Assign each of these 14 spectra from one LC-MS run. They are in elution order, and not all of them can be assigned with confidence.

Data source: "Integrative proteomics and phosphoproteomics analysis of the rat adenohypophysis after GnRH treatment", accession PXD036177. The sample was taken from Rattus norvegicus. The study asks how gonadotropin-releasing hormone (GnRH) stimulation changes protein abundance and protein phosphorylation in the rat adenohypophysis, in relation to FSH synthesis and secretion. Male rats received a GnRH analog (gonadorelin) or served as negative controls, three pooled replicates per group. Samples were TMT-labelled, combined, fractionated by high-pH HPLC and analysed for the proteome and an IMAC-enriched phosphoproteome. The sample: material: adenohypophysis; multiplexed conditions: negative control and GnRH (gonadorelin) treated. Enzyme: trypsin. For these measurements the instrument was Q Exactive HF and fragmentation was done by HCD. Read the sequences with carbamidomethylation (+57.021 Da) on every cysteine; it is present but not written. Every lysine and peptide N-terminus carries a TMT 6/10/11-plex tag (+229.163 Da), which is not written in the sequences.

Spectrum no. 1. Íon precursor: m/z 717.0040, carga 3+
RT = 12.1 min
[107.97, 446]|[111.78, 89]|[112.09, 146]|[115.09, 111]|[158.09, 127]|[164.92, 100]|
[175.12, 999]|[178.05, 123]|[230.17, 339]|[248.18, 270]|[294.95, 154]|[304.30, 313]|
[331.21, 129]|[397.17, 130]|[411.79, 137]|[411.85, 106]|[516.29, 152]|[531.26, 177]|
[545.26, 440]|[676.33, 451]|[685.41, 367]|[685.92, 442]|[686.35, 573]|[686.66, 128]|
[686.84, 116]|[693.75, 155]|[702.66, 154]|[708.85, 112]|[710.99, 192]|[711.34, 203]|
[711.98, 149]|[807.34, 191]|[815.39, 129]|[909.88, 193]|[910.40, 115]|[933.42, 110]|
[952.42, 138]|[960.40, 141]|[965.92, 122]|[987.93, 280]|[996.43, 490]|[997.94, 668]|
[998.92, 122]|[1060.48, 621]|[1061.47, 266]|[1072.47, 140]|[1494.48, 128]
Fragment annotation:
112.09,imm R-17
158.09,y1-17
175.12,y1
230.17,intact tag
331.21,b1
516.29,b3
545.26,b7^2
676.33,b4
710.99,parent-18^3
711.34,parent-17^3
807.34,y7
909.88,y16^2
933.42,b6
987.93,b16^2
1060.48,y10
1072.47,b7-17
Ranking: {"TGQCPCRPGVTGQACDR": "90%"}
PTMs: only the fixed ones
Precursor error: +3.5 ppm
Backbone bonds with an ion: 7 of 16

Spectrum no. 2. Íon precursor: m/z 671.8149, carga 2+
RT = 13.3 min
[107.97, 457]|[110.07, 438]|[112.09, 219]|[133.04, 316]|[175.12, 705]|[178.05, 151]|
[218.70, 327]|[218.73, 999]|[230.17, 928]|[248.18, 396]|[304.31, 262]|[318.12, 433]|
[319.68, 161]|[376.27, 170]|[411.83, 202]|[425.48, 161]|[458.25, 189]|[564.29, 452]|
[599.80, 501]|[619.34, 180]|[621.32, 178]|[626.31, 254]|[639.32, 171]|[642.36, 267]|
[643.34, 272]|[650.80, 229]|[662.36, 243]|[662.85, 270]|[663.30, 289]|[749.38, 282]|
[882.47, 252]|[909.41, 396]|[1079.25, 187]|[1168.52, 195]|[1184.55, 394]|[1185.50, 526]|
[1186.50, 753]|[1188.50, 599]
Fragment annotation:
112.09,imm R-17
133.04,imm C(cam)
175.12,y1
230.17,intact tag
318.12,y2-17
458.25,b2
621.32,b3
663.30,parent-17^2
749.38,b4
909.41,b5
1168.52,b7
Ranking: {"NNYQCVCR": "70%", "another sequence or form": "30%"}

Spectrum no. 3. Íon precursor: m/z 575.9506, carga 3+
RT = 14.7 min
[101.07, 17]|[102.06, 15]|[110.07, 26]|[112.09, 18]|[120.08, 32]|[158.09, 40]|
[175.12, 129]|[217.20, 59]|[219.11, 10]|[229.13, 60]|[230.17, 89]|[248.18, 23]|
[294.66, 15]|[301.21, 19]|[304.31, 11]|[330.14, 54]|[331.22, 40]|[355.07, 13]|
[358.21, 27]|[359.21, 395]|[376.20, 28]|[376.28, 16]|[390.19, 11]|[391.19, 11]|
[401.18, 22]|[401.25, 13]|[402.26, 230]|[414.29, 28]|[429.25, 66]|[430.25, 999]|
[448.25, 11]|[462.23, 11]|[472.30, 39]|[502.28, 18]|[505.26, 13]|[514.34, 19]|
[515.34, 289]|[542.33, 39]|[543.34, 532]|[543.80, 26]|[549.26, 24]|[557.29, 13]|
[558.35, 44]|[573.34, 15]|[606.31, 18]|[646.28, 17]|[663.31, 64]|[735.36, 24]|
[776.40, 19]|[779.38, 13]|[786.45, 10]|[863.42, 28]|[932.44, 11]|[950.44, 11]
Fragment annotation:
101.07,imm Q
102.06,imm E
112.09,imm R-17
158.09,y1-17
175.12,y1
230.17,intact tag
391.19,y3
462.23,y4
505.26,b3
549.26,y5
606.31,b4
646.28,y6-17
663.31,y6
735.36,b5
776.40,y7
863.42,b6
932.44,b7-18
950.44,b7
Ranking: {"M[Oxidation]AGTEQSLNSASER": "90%"}
PTMs: oxidation on M1
Precursor error: +5.6 ppm
Backbone bonds with an ion: 10 of 13

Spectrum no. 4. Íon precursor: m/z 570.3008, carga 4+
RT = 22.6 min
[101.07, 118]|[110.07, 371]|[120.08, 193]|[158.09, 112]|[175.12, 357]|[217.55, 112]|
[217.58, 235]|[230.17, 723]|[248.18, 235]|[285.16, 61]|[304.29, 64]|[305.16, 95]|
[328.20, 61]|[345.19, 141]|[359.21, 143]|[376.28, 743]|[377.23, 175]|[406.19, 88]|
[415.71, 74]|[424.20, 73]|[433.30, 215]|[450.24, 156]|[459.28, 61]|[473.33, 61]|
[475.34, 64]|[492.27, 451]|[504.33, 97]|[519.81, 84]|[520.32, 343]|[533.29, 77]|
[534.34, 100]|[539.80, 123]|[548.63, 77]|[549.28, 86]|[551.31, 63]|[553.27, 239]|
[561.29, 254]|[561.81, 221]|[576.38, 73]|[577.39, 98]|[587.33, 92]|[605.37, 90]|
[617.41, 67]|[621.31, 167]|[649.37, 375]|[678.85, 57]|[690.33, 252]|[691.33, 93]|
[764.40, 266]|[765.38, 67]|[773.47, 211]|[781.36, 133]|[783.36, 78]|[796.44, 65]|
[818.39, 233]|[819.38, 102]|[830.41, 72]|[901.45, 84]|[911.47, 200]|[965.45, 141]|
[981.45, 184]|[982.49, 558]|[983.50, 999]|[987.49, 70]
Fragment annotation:
101.07,imm Q
230.17,intact tag
376.28,y1
433.30,y2
459.28,b3
534.34,y3
587.33,b4
605.37,y4
773.47,y6
830.41,b6
901.45,b7
983.50,b8-17
Ranking: {"AASQQDAVTEGAM[Oxidation]PAATGK": "99%"}
PTMs: oxidation on M13
Precursor error: +2.8 ppm
Backbone bonds with an ion: 9 of 18
Looks chimeric with: EMAEQFR/2 at m/z 570.29, with y1 175.12, y3 450.24, b3 561.29, b4 690.33, y6 781.36, b5 818.39, b6 965.45

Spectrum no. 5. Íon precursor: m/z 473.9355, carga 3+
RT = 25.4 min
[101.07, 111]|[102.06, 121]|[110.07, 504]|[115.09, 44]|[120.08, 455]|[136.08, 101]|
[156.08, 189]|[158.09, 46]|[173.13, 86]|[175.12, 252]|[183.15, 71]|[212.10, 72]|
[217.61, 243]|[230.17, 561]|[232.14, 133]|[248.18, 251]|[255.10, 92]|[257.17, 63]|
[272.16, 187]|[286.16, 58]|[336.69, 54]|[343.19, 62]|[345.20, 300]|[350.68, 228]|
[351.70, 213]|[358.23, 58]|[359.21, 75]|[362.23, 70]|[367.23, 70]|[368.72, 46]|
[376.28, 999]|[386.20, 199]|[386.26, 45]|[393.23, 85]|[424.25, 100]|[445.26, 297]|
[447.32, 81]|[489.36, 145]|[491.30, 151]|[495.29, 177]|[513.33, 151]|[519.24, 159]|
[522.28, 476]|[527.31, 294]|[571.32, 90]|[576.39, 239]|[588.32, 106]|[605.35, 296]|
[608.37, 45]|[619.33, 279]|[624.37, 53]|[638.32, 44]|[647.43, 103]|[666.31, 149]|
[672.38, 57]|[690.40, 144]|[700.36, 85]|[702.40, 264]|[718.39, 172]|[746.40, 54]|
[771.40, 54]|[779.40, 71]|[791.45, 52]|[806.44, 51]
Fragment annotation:
102.06,imm E
136.08,imm Y
230.17,intact tag
343.19,y4-17^2
351.70,y4^2
376.28,y1
393.23,b1
491.30,y2
522.28,b2
588.32,y3-17
605.35,y3
619.33,b3
702.40,y4
718.39,b4
Ranking: {"YEPVPNDK": "99%"}
PTMs: only the fixed ones
Precursor error: +2.5 ppm
Backbone bonds with an ion: 7 of 7

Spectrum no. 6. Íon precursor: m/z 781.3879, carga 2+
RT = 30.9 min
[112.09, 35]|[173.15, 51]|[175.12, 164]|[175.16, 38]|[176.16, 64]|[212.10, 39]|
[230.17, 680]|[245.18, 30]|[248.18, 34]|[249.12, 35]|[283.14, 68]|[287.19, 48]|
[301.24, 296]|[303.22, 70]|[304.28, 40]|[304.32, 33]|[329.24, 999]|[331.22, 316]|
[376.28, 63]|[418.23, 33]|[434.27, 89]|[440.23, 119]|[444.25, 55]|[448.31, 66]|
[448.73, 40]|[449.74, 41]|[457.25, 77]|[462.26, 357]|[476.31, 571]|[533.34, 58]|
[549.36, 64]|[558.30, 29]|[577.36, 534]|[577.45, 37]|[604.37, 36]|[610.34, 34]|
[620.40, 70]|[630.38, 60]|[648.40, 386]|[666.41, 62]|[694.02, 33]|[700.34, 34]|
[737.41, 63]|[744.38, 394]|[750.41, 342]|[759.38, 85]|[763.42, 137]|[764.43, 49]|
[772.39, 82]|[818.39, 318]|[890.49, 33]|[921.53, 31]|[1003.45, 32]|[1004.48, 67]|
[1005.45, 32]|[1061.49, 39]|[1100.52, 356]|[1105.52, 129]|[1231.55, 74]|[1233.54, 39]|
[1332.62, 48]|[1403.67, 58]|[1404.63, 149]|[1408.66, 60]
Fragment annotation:
112.09,imm R-17
175.12,y1
230.17,intact tag
283.14,PNA internal
303.22,a1
331.22,b1
434.27,a2
440.23,y4-17
444.25,b2-18
457.25,y4
462.26,b2
558.30,y5
744.38,y6
772.39,parent-18^2
818.39,b6
1003.45,y9
1004.48,b7
1100.52,y10
1105.52,b8
1231.55,y11
Ranking: {"TMPGSDWTPNAR": "99%"}
PTMs: only the fixed ones
Precursor error: +3.5 ppm
Backbone bonds with an ion: 7 of 11

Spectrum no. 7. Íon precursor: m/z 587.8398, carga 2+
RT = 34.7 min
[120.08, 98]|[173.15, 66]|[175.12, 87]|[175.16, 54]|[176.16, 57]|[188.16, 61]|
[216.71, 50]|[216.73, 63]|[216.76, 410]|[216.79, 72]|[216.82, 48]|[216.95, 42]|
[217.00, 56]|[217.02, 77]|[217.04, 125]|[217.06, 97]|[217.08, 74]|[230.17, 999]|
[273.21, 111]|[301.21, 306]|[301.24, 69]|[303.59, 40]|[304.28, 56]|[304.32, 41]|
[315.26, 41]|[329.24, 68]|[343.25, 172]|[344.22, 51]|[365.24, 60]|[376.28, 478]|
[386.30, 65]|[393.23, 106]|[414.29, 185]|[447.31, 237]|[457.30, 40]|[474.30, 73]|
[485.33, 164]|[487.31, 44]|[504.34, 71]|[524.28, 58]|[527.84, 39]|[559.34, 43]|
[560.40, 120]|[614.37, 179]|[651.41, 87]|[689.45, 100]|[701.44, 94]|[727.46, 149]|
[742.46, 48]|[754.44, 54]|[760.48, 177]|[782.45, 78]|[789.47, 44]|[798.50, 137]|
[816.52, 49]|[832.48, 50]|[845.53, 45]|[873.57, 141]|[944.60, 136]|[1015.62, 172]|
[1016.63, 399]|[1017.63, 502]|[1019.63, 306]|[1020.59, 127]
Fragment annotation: none made
Ranking: unidentified

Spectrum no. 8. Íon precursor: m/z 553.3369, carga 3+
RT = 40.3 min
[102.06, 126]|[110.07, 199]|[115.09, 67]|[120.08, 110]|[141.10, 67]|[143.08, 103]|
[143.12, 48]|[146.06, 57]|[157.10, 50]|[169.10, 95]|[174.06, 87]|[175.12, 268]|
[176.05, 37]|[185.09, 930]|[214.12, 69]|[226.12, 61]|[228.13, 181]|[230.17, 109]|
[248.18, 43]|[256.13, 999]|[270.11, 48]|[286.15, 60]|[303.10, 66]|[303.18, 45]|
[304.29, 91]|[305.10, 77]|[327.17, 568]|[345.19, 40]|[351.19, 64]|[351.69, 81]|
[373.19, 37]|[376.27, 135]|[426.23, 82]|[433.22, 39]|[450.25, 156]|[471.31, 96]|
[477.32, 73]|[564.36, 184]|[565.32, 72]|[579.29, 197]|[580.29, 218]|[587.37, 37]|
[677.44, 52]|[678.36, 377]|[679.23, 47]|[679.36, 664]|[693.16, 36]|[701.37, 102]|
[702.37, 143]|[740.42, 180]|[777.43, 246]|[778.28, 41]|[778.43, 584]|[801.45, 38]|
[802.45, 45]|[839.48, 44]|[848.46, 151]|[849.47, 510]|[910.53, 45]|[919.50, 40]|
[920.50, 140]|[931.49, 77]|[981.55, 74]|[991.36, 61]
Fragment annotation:
230.17,intact tag
376.27,y1
471.31,b2
477.32,y2
677.44,y4
740.42,b5
839.48,b6
910.53,b7
981.55,b8
Ranking: {"LQPGDVAAISTK": "90%"}
PTMs: only the fixed ones
Precursor error: +4.4 ppm
Backbone bonds with an ion: 7 of 11

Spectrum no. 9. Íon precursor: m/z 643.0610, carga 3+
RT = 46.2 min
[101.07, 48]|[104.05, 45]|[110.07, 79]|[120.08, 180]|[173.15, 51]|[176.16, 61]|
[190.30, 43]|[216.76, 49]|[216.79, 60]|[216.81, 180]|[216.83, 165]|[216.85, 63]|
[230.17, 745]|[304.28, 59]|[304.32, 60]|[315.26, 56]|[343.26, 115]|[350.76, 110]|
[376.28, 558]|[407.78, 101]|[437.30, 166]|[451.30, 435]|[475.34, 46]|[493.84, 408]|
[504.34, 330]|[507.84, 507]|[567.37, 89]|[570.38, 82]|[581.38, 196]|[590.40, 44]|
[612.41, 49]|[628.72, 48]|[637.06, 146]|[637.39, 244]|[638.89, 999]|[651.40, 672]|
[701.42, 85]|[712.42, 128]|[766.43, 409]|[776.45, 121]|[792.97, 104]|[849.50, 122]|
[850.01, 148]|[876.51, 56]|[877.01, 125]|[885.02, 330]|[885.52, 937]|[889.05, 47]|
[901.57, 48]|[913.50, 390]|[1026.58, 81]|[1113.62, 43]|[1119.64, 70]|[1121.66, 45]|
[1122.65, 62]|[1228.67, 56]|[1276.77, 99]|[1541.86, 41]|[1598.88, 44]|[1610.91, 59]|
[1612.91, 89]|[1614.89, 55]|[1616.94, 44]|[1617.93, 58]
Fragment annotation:
101.07,imm Q
120.08,imm F
230.17,intact tag
315.26,a1
343.26,b1
350.76,b2^2
376.28,y1
407.78,b3^2
451.30,b4^2
504.34,y2
507.84,b5^2
581.38,b6^2
637.06,parent-18^3
637.39,parent-17^3
638.89,b7^2
651.40,y3
712.42,b8^2
766.43,y4
776.45,b9^2
792.97,y9^2
913.50,y5
1026.58,y6
1113.62,y7
1276.77,b7
Ranking: {"LKNSLFDFQK": "99%"}
PTMs: only the fixed ones
Precursor error: +3.3 ppm
Backbone bonds with an ion: 9 of 9

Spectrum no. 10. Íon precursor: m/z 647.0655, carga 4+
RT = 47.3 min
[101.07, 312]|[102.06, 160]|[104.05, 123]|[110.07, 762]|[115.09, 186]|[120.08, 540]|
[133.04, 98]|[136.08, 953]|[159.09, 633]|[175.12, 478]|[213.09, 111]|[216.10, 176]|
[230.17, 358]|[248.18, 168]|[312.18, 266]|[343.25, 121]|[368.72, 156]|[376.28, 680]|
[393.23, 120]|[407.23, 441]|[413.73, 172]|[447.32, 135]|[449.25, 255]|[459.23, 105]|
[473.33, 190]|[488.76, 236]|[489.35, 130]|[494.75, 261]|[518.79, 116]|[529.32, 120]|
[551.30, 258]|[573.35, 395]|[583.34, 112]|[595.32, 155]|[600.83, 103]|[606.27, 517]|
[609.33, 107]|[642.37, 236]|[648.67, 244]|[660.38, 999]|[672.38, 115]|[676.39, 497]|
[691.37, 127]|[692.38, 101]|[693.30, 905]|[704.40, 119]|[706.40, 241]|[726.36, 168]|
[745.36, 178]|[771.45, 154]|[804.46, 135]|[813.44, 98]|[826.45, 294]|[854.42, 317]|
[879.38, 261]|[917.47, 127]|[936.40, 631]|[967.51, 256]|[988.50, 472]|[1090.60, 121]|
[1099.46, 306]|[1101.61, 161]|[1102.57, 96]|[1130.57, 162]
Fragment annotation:
101.07,imm Q
102.06,imm E
104.05,imm M
133.04,imm C(cam)
136.08,imm Y
159.09,imm W
175.12,y1
216.10,SQ internal
230.17,intact tag
343.25,b1
573.35,b3
606.27,y5
642.37,b4-18
660.38,b4
693.30,y6
879.38,y7
917.47,b6
936.40,y8
988.50,b7
1099.46,y9
Ranking: {"LTESPCALVASQYGWSGNMER": "99%"}
PTMs: only the fixed ones
Precursor error: +2.9 ppm
Backbone bonds with an ion: 11 of 20

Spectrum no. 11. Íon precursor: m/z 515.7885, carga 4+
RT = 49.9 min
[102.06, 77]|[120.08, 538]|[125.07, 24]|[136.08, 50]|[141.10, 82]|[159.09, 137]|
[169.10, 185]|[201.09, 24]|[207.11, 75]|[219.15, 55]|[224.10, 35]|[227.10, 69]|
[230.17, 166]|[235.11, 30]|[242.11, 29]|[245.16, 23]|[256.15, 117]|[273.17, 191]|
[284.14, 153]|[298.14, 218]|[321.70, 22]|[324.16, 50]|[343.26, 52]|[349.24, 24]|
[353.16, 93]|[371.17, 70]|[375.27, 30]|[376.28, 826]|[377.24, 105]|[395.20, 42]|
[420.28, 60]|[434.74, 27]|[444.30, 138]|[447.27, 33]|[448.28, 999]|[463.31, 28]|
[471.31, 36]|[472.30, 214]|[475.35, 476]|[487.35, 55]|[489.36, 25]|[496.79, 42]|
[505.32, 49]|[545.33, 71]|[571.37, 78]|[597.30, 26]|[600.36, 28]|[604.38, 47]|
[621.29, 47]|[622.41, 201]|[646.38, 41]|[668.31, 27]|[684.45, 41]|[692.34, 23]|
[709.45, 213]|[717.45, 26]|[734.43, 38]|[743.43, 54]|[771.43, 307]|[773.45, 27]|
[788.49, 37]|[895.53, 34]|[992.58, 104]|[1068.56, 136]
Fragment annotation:
102.06,imm E
120.08,imm F
141.10,AP-28 internal
159.09,imm W
169.10,AP internal
201.09,AE internal
207.11,SF-28 internal
227.10,PE internal
230.17,intact tag
235.11,SF internal
256.15,PW-28 internal
284.14,PW internal
298.14,EPA internal
324.16,PPE internal
349.24,a1
353.16,PWS-18 internal
371.17,PWS internal
376.28,y1
377.24,b1
395.20,APPE internal
420.28,a2
448.28,b2
475.35,y2
496.79,y6^2
545.33,b3
621.29,PPEPAE internal
622.41,y3
668.31,PAEPWS internal
709.45,y4
743.43,a5
771.43,b5
895.53,y5
992.58,y6
1068.56,b8
Ranking: {"FAPPEPAEPWSFVK": "99%"}
PTMs: only the fixed ones
Precursor error: +3.1 ppm
Backbone bonds with an ion: 10 of 13

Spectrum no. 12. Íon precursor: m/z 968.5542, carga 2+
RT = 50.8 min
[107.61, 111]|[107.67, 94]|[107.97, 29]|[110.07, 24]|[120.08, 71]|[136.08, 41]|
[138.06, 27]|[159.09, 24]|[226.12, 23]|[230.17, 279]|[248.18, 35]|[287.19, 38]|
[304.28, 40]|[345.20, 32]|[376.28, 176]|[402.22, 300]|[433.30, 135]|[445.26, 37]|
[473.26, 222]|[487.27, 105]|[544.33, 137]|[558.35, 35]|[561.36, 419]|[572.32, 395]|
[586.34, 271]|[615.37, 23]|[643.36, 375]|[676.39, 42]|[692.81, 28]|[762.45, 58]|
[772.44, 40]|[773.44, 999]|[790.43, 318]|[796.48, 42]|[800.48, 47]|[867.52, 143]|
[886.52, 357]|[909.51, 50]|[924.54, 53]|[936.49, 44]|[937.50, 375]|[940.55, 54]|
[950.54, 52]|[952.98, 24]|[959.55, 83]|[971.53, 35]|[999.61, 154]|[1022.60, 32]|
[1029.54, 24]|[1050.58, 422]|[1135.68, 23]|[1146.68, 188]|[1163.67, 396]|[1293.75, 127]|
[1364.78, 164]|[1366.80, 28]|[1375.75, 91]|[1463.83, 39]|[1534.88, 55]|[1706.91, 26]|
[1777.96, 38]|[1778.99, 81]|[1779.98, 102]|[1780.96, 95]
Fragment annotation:
120.08,imm F
230.17,intact tag
287.19,b1
376.28,y1
402.22,b2
433.30,y2
445.26,a3
473.26,b3
544.33,y3-17
561.36,y3
572.32,b4
615.37,a5
643.36,b5
676.39,y4
773.44,y5
790.43,b6
886.52,y6
909.51,a7
937.50,b7
959.55,parent-18^2
999.61,y7
1050.58,b8
1146.68,y8
1163.67,b9
1293.75,y9
1364.78,y10
1375.75,b11
1534.88,y12
Ranking: {"GDAVAFFILPDQGK": "99%"}
PTMs: only the fixed ones
Precursor error: +3.5 ppm
Backbone bonds with an ion: 13 of 13

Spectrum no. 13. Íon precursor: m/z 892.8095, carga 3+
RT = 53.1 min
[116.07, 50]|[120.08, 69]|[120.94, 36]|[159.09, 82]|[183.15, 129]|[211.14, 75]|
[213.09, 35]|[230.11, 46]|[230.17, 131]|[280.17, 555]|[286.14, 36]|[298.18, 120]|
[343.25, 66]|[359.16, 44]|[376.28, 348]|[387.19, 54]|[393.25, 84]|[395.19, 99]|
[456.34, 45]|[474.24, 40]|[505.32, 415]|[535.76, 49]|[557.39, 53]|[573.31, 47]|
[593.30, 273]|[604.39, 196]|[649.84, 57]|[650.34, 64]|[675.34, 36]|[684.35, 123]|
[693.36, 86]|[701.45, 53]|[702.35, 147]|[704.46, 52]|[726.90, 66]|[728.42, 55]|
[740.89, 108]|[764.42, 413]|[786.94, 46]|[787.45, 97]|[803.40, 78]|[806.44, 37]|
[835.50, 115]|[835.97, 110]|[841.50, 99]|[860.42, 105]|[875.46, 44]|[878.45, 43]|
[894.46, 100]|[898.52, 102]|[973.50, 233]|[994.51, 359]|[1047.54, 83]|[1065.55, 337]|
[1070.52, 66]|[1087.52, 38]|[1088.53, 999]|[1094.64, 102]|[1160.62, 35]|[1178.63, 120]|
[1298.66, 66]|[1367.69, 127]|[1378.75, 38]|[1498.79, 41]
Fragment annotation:
183.15,PL-28 internal
211.14,PL internal
213.09,DP internal
230.17,intact tag
280.17,PLS-18 internal
286.14,GLD internal
298.18,PLS internal
376.28,y1
387.19,VETG internal
474.24,b2
505.32,y2
573.31,b3
604.39,y3
702.35,b4
764.42,y4
803.40,b5
860.42,b6
973.50,b7
994.51,y6
1047.54,y7-18
1065.55,y7
1070.52,b8-18
1088.53,b8
1160.62,y8-18
1178.63,y8
1298.66,b10
1367.69,b11-18
1378.75,y10
1498.79,b12
Ranking: {"EDVETGLDPLSLLATECVEK": "99%"}
PTMs: only the fixed ones
Precursor error: +3.2 ppm
Backbone bonds with an ion: 15 of 19

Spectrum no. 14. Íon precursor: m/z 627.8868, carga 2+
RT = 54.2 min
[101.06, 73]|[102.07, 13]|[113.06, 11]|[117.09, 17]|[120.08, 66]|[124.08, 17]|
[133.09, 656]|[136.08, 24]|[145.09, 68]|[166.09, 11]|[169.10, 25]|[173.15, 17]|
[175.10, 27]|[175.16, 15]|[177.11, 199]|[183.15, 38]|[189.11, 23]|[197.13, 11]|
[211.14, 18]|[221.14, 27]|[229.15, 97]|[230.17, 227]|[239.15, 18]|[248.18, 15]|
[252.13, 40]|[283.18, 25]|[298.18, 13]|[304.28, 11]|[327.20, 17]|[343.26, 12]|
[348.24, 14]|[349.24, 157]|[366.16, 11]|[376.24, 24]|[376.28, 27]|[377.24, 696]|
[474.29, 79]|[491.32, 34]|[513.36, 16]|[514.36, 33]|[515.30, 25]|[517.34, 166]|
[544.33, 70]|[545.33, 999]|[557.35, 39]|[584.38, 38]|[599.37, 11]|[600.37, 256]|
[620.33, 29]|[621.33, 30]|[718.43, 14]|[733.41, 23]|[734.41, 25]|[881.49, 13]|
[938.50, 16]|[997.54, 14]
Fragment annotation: none made
Ranking: no peptide assigned